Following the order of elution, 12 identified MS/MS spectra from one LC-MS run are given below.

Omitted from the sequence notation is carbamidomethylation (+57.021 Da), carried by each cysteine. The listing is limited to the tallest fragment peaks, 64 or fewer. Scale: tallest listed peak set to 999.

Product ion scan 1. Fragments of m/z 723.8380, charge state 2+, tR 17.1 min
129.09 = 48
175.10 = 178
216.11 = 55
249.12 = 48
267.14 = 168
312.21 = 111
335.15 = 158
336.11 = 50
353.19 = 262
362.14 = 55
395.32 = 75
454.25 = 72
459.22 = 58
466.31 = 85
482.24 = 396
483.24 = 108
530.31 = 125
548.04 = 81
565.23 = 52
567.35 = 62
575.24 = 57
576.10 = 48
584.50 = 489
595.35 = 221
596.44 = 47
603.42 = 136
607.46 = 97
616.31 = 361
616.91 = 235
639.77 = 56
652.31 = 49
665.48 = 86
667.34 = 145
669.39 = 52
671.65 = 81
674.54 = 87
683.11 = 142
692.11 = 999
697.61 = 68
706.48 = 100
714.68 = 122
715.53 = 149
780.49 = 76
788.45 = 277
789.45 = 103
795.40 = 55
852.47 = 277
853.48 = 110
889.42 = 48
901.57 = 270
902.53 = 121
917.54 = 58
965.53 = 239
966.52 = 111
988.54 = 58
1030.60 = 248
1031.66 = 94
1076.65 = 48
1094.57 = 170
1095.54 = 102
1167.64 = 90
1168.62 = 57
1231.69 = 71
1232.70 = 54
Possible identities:
1. SQHELGQHAM(+15.99)HR	0.99
Mass error: +2.2 ppm
Assignments:
175.10,y1
216.11,b2
312.21,y2
335.15,b3-H2O
353.19,b3
454.25,a4
459.22,y3
482.24,b4
483.24,b4 isotope
530.31,y4
548.04,y9++
567.35,a5
595.35,b5
596.44,b5 isotope
607.46,y10-H2O++
616.31,y10++
652.31,b6
667.34,y5
714.68,p-H2O++
780.49,b7
795.40,y6
852.47,y7
853.48,y7 isotope
889.42,a8
917.54,b8
965.53,y8
966.52,y8 isotope
988.54,b9
1076.65,y9-H2O
1094.57,y9
1095.54,y9 isotope
1231.69,y10
1232.70,y10 isotope

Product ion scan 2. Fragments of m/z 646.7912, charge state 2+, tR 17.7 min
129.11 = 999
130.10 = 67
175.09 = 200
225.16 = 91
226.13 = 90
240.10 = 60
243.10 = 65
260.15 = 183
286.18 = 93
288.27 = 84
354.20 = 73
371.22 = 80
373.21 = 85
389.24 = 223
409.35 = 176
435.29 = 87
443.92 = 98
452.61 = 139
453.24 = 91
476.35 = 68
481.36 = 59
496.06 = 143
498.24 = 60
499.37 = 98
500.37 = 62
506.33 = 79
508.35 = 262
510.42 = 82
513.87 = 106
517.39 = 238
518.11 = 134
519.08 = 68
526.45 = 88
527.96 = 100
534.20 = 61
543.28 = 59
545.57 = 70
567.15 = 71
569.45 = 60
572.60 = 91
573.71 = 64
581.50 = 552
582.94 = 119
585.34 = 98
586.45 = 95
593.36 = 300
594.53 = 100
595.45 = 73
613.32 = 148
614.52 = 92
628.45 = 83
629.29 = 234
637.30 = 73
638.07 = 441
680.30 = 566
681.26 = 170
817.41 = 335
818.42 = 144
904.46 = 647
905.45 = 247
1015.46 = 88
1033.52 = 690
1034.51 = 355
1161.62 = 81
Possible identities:
1. MKESHSSAMER	0.99
Mass error: +2.3 ppm
Assignments:
175.09,y1
243.10,b2-NH3
260.15,b2
286.18,y2-H2O
371.22,b3-H2O
389.24,b3
409.35,y7++
435.29,y3
443.92,y8-H2O++
476.35,b4
506.33,y4
517.39,y9++
581.50,y10++
585.34,a5
593.36,y5
594.53,y5 isotope
613.32,b5
638.07,p-H2O++
680.30,y6
681.26,y6 isotope
817.41,y7
818.42,y7 isotope
904.46,y8
905.45,y8 isotope
1015.46,y9-H2O
1033.52,y9
1034.51,y9 isotope
1161.62,y10

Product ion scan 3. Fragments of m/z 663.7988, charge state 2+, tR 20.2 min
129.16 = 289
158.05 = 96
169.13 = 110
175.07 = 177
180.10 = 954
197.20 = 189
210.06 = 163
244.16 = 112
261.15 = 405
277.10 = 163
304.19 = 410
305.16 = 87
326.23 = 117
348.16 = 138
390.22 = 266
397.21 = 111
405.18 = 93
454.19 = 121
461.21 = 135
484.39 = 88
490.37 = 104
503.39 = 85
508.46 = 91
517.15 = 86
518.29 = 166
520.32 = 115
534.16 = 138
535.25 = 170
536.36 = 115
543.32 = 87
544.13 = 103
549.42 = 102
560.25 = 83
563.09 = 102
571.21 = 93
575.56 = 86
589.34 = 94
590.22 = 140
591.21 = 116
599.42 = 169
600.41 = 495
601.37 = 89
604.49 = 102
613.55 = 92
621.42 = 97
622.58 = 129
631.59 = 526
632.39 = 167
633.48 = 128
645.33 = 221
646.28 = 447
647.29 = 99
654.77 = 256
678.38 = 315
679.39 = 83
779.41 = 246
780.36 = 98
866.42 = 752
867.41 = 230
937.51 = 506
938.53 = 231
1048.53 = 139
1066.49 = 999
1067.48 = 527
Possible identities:
1. LM(+15.99)EASTGTTDER	0.99
Mass error: +4.6 ppm
Assignments:
175.07,y1
261.15,b2
304.19,y2
390.22,b3
461.21,b4
520.32,y4 or a5
654.77,p-H2O++
678.38,y6
679.39,y6 isotope
779.41,y7
780.36,y7 isotope
866.42,y8
867.41,y8 isotope
937.51,y9
938.53,y9 isotope
1048.53,y10-H2O
1066.49,y10
1067.48,y10 isotope

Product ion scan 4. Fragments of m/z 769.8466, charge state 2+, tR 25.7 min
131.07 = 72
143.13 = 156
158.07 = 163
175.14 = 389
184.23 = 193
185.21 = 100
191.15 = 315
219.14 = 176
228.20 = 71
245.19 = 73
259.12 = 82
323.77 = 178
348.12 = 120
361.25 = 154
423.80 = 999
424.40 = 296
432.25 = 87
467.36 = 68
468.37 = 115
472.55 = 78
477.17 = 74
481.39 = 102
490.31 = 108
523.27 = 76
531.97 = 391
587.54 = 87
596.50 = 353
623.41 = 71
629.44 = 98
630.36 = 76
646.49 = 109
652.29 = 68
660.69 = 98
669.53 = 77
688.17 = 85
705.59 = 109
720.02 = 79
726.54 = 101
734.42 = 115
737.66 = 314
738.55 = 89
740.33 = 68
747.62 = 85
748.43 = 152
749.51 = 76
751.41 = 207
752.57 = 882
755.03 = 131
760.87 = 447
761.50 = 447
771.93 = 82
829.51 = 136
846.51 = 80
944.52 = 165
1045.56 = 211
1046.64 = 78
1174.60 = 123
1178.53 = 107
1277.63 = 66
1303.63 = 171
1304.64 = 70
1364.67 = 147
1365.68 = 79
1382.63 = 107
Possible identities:
1. SMEETDAEREVSR	0.99
Mass error: +7.0 ppm
Assignments:
158.07,y1-NH3
175.14,y1
191.15,a2
219.14,b2
245.19,y2-NH3
348.12,b3
361.25,y3
423.80,y7++
477.17,b4
481.39,y8++
490.31,y4
531.97,y9++
587.54,y10-H2O++
596.50,y10++
629.44,y5-NH3
646.49,y5
726.54,y12++
760.87,p-H2O++
829.51,y7-NH3
846.51,y7
944.52,y8-NH3
1045.56,y9-NH3
1046.64,y9-NH3 isotope
1174.60,y10-NH3
1178.53,b10
1277.63,b11
1303.63,y11-NH3
1304.64,y11-NH3 isotope
1364.67,b12
1365.68,b12 isotope

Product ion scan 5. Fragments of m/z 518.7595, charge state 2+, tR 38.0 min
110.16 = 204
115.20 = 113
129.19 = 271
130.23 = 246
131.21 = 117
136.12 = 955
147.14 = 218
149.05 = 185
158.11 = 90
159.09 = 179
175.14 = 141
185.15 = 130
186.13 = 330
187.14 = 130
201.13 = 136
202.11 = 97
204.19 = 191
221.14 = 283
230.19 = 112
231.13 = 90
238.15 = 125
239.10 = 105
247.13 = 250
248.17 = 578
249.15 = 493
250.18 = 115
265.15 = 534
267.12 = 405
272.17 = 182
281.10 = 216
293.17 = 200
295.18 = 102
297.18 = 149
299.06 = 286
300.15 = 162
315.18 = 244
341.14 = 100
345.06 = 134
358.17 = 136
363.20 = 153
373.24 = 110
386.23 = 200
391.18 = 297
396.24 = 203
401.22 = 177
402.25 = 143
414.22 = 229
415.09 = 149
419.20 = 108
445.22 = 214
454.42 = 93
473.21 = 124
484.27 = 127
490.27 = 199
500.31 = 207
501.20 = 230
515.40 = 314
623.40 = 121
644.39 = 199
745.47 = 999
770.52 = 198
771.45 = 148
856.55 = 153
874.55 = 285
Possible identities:
1. EHFFIDTK	0.99
Mass error: +1.8 ppm
Assignments:
110.16,H immonium
129.19,y1-H2O
147.14,y1
248.17,y2
267.12,b2
363.20,y3
386.23,a3
396.24,b3-H2O
414.22,b3
454.42,y7++
623.40,y5
770.52,y6

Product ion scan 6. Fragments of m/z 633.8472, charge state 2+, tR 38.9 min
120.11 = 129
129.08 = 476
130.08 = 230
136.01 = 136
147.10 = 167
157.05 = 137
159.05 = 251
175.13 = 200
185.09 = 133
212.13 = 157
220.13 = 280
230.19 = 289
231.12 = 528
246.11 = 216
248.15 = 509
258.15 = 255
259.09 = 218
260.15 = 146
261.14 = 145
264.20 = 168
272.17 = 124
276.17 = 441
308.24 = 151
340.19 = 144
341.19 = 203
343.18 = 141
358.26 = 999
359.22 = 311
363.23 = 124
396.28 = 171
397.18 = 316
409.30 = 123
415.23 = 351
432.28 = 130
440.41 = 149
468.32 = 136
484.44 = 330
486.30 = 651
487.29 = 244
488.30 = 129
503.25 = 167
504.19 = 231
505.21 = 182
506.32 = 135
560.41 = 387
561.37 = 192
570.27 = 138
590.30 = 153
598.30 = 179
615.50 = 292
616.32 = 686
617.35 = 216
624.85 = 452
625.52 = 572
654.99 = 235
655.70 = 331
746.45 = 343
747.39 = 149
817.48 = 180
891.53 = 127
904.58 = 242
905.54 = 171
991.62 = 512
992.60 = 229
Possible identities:
1. QFSSALFKPNK	0.99
Mass error: +2.4 ppm
Assignments:
120.11,F immonium
129.08,y1-H2O
147.10,y1
248.15,a2
258.15,b2-H2O
276.17,b2
340.19,y3-H2O
341.19,y3-NH3
358.26,y3
359.22,y3 isotope
363.23,b3
409.30,y7++
432.28,b4-H2O
468.32,y4-H2O
486.30,y4
487.29,y4 isotope
503.25,b5-H2O
616.32,b6-H2O
624.85,p-H2O++
746.45,y6
747.39,y6 isotope
817.48,y7
891.53,b8-H2O
904.58,y8
905.54,y8 isotope
991.62,y9
992.60,y9 isotope

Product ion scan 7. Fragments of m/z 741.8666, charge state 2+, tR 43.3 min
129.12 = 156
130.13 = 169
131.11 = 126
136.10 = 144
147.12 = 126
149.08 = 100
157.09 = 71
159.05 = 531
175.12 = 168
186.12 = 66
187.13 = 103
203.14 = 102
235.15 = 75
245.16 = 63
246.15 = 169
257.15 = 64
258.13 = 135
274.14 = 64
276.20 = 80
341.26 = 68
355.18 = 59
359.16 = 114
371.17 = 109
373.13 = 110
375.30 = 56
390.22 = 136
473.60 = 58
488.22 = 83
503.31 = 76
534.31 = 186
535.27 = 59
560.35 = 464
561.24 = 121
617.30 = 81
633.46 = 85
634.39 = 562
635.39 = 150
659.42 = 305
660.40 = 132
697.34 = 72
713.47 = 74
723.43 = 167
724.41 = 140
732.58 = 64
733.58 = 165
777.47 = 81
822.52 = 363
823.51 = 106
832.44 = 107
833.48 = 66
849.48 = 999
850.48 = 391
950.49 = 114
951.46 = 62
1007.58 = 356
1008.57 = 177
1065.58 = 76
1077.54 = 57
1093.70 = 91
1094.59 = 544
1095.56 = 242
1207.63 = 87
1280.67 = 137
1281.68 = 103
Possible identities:
1. RYVDVTDPFNEK	0.99
Mass error: +2.4 ppm
Assignments:
129.12,a1 or y1-H2O
130.13,y1-NH3
136.10,Y immonium
147.12,y1
258.13,y2-H2O
276.20,y2
375.30,y6++
390.22,y3
534.31,b4
535.27,b4 isotope
617.30,y5-NH3
633.46,b5
634.39,y5
635.39,y5 isotope
832.44,b7-NH3 or y7-H2O
849.48,b7
850.48,y7
1065.58,a9
1093.70,b9
1207.63,b10

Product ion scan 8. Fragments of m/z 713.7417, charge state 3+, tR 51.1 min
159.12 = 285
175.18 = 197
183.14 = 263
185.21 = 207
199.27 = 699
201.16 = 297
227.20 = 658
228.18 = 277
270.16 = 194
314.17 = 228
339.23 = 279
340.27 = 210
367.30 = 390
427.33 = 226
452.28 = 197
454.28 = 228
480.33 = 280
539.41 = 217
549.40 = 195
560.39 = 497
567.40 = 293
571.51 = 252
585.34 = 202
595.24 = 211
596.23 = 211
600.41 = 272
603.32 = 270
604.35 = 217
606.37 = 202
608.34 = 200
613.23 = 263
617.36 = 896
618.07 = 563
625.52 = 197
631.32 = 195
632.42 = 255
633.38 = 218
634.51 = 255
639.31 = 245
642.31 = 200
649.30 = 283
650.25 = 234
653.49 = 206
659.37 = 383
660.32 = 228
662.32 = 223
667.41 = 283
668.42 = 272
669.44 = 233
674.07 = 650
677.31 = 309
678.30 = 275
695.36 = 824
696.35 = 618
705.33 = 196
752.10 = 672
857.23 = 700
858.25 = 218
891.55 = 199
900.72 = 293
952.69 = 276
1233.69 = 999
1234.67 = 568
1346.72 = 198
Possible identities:
1. LLLSPLGVLPSSAHHQVGSAR	0.90
Mass error: +3.4 ppm
Assignments:
175.18,y1
199.27,a2
227.20,b2
427.33,b4
600.41,y6-NH3
603.32,b18+++
617.36,y6
674.07,y13++
752.10,y15++
857.23,y17++
891.55,y8
900.72,y18++
1233.69,y12
1234.67,y12 isotope
1346.72,y13

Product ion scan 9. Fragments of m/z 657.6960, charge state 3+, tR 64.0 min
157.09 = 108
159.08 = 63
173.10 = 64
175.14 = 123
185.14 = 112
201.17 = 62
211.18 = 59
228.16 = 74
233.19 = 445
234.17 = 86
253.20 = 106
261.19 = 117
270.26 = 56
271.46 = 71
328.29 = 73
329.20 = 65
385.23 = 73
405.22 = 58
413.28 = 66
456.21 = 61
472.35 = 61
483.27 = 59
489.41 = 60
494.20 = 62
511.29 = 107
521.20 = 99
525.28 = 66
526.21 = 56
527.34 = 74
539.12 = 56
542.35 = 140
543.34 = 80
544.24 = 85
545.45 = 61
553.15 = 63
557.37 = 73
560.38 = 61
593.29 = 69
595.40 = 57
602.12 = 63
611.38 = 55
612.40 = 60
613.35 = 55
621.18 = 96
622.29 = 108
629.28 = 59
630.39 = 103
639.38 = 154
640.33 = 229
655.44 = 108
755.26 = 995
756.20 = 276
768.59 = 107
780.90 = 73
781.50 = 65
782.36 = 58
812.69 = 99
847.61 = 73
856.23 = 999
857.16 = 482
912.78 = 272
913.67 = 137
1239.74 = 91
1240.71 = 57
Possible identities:
1. FLSDIRPCTILLHMVR	0.99
Mass error: +3.4 ppm
Assignments:
157.09,y1-H2O
175.14,y1
233.19,a2
261.19,b2
405.22,y3
525.28,y4-NH3
542.35,y4
611.38,y10-H2O++
655.44,y5
755.26,y12++
768.59,y6
812.69,y13++
856.23,y14++
912.78,y15++
1239.74,y10
1240.71,y10 isotope

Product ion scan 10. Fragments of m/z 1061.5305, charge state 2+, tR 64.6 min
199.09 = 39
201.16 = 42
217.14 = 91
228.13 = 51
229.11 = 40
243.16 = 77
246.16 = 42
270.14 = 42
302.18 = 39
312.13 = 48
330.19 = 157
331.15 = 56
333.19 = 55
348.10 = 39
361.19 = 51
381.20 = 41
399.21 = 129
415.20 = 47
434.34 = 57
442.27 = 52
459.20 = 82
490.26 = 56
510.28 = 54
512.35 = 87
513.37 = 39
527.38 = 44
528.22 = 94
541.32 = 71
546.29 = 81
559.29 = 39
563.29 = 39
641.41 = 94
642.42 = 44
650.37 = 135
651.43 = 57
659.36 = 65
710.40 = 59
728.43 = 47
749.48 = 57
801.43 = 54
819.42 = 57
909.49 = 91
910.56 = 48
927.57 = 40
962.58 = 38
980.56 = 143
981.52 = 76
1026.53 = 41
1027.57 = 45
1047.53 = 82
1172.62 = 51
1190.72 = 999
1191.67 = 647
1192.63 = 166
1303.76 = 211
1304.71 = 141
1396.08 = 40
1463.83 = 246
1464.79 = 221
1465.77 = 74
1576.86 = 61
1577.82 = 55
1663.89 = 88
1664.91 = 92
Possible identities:
1. TDLESLCLPIACVSETSVK	0.99
Mass error: +6.2 ppm
Assignments:
199.09,b2-H2O
217.14,b2
228.13,y2-H2O
246.16,y2
302.18,a3
312.13,b3-H2O
330.19,b3
333.19,y3
434.34,y4
442.27,b4-NH3
459.20,b4
528.22,b5-H2O
546.29,b5
563.29,y5
641.41,b6-H2O
642.42,b6-H2O isotope
650.37,y6
651.43,y6 isotope
659.36,b6
749.48,y7
801.43,b7-H2O
819.42,b7
909.49,y8
910.56,y8 isotope
962.58,y9-H2O
980.56,y9
981.52,y9 isotope
1172.62,y11-H2O
1190.72,y11
1191.67,y11 isotope
1303.76,y12
1304.71,y12 isotope
1463.83,y13
1464.79,y13 isotope
1576.86,y14
1577.82,y14 isotope
1663.89,y15
1664.91,y15 isotope

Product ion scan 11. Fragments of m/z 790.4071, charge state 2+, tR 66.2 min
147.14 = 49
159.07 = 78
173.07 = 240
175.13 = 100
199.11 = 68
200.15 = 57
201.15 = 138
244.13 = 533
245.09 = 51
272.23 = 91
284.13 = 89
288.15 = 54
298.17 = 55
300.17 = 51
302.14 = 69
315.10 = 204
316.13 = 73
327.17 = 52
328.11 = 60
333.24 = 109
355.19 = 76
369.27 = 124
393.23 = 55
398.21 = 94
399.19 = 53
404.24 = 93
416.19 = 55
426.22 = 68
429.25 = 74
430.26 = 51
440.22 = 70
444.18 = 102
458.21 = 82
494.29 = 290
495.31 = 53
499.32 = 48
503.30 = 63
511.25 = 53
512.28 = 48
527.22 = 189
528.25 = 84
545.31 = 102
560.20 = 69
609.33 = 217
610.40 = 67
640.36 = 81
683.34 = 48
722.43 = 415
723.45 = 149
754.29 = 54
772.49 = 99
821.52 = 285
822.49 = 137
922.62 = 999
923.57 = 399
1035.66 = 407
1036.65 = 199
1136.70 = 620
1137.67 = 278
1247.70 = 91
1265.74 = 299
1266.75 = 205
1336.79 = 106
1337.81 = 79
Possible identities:
1. DGAAETITVLDTFAR	0.99
Mass error: +6.8 ppm
Assignments:
173.07,b2
175.13,y1
244.13,b3
298.17,b4-NH3
315.10,b4
393.23,y3
416.19,a5
426.22,b5-H2O
444.18,b5
494.29,y4
495.31,y4 isotope
527.22,b6-H2O
528.25,b6-H2O isotope
545.31,b6
609.33,y5
610.40,y5 isotope
640.36,b7-H2O
722.43,y6
723.45,y6 isotope
821.52,y7
822.49,y7 isotope
922.62,y8
923.57,y8 isotope
1035.66,y9
1036.65,y9 isotope
1136.70,y10
1137.67,y10 isotope
1247.70,y11-H2O
1265.74,y11
1266.75,y11 isotope
1336.79,y12
1337.81,y12 isotope

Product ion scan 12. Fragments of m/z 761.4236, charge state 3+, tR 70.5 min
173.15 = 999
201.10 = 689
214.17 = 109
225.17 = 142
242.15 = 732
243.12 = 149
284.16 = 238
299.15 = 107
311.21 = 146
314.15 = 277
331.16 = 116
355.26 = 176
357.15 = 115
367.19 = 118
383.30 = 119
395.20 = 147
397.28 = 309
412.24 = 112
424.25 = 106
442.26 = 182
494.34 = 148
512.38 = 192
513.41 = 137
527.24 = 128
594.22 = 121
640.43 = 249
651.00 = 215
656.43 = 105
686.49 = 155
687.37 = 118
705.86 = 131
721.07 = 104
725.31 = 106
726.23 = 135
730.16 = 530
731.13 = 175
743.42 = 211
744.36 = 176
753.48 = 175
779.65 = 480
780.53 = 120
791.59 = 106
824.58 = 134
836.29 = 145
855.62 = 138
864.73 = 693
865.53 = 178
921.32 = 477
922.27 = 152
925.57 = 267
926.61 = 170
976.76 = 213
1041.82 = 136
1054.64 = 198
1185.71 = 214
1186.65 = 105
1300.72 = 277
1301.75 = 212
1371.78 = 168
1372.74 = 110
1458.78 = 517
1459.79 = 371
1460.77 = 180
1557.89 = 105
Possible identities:
1. SILQLGLVSADMETALKDHLK	0.99
Mass error: +6.0 ppm
Assignments:
173.15,a2
201.10,b2
242.15,y2-H2O
314.15,b3
397.28,y3
424.25,b4-H2O
442.26,b4
494.34,y4-H2O
512.38,y4
640.43,y5
651.00,y11++
686.49,y12++
721.07,b14-H2O++ or y13-H2O++
730.16,y13++ or b14++
753.48,y6
779.65,y14++
824.58,y7 or b8
836.29,y15++
855.62,y16-H2O++
864.73,y16++
921.32,y17++
925.57,y8
926.61,y8 isotope
1041.82,y19++
1054.64,y9
1185.71,y10
1186.65,y10 isotope
1300.72,y11
1301.75,y11 isotope
1371.78,y12
1372.74,y12 isotope
1458.78,y13 or b14
1557.89,y14

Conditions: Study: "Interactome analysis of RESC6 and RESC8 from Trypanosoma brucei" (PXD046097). Sample from Trypanosoma brucei. Biotin labelling (100 µM, 20 min), mitochondrial isolation, streptavidin bead pulldown, SDS-aided on-bead precipitation and trypsin digestion; nano-LC on a 65 cm CSH C18 column, Orbitrap Fusion Lumos, DDA with HCD and ion trap MS2. Conditions of this sample: strain: procyclic form 29-13; material: mitochondrial extract; extract: streptavidin pulldown of biotinylated proteins; genotype: RESC6-TurboID, RESC14 RNAi. Cleaved with trypsin. Fragmentation: HCD; instrument: Orbitrap Fusion Lumos. Expect fragment mass errors of up to 0.5 m/z.